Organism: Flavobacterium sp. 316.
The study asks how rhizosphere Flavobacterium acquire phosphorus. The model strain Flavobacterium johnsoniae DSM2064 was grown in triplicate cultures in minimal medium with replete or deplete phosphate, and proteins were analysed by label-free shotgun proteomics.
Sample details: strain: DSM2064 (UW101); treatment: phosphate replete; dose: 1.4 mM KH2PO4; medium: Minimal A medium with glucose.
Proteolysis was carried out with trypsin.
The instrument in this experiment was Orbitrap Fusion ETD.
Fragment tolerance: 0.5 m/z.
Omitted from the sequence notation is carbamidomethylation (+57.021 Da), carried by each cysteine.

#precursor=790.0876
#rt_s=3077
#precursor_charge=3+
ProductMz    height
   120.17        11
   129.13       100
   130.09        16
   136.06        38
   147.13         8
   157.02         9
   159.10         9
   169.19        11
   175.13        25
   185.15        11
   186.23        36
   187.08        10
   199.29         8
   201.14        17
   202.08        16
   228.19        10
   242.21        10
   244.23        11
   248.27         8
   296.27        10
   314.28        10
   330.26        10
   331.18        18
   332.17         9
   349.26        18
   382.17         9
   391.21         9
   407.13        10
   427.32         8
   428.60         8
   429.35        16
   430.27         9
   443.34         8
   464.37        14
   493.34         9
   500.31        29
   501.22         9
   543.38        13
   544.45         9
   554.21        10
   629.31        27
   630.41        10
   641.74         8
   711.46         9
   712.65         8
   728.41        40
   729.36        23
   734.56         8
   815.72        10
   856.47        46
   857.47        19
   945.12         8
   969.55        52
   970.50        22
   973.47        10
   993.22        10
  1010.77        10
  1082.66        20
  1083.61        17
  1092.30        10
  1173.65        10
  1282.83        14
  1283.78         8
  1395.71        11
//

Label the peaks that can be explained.
175.13: y1 +R; 443.34: y3 +MH; 500.31: y4 +G; 629.31: y5 +E; 728.41: y6 +V; 856.47: y7 +K; 969.55: y8 +L; 1082.66: y9 +I; 1282.83: y11 +SL; 815.72: y14++ +YAL; 1010.77: y17++ +DQF; 1092.30: y18++ +Y; 186.23: b2 +GK; 349.26: b3 +Y; 464.37: b4 +D; 973.47: b8; 1173.65: b10 +LS; 169.19: b2-NH3; 331.18: b3-H2O; 428.60: y11+++ or y7++; 711.46: y6-NH3 or a6; 120.17: imm. F; 136.06: imm. Y; 501.22: y4 isotope; 630.41: y5 isotope; 729.36: y6 isotope; 857.47: y7 isotope; 970.50: y8 isotope; 1083.61: y9 isotope; 1283.78: y11 isotope

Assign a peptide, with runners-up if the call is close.
* GKYDQFYALSLILKVEGMHR	99%